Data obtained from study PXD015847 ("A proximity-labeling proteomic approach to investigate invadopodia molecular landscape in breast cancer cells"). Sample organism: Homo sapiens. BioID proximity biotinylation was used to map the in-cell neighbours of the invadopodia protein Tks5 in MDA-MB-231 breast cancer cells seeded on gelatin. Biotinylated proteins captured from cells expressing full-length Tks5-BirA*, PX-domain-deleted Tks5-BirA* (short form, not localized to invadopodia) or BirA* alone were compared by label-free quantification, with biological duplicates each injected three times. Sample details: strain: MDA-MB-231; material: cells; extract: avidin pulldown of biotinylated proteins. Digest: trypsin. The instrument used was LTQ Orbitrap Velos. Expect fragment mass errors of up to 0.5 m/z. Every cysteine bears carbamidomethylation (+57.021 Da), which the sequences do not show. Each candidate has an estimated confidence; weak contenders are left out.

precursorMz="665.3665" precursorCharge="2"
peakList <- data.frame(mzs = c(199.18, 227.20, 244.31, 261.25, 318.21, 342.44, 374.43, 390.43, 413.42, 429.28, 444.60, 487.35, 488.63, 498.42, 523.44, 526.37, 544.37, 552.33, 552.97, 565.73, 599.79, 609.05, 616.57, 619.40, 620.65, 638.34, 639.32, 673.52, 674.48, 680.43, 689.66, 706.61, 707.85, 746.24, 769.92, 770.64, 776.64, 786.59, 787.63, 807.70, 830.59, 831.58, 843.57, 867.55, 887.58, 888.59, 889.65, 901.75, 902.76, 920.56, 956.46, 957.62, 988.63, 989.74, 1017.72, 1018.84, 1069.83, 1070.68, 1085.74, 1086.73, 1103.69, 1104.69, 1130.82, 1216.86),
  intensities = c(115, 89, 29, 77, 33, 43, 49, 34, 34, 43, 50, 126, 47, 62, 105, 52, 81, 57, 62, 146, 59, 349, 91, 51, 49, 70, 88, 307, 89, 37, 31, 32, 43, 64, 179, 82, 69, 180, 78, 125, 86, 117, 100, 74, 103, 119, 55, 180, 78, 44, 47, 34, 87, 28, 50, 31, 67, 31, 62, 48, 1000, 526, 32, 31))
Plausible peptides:
* LLN(deam)SDLGELINK - very high, 99%
Modified residues: deamidation on N3 | Formula: C58H100N14O21 | Precursor mass error: -0.2 ppm | Explained intensity: 63% | Bond coverage: 10 of 11 | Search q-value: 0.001 | Taxon: Homo sapiens | Neutral mass: 1328.718 Da | Stretches of unproven order: N11-K12
Peak labels:
| m/z | ion |
|---|---|
| 261.25 | y2+ |
| 374.43 | y3+ |
| 487.35 | y4+ |
| 616.57 | y5+ |
| 673.52 | y6+ |
| 786.59 | y7+ |
| 901.75 | y8+ |
| 988.63 | y9+ |
| 1103.69 | y10+ |
| 1216.86 | y11+ |
| 609.05 | y11++ |
| 227.20 | b2+ |
| 342.44 | b3+ |
| 429.28 | b4+ |
| 544.37 | b5+ |
| 843.57 | b8+ |
| 956.46 | b9+ |
| 1069.83 | b10+ |
| 244.31 | y2-NH3+ |
| 1085.74 | y10-H2O+ |
| 526.37 | b5-H2O+ |
| 199.18 | a2+ |
| 674.48 | y6+ iso1 |
| 787.63 | y7+ iso1 |
| 902.76 | y8+ iso1 |
| 957.62 | b9+ iso1 |
| 989.74 | y9+ iso1 |
| 1070.68 | b10+ iso1 |
| 1104.69 | y10+ iso1 |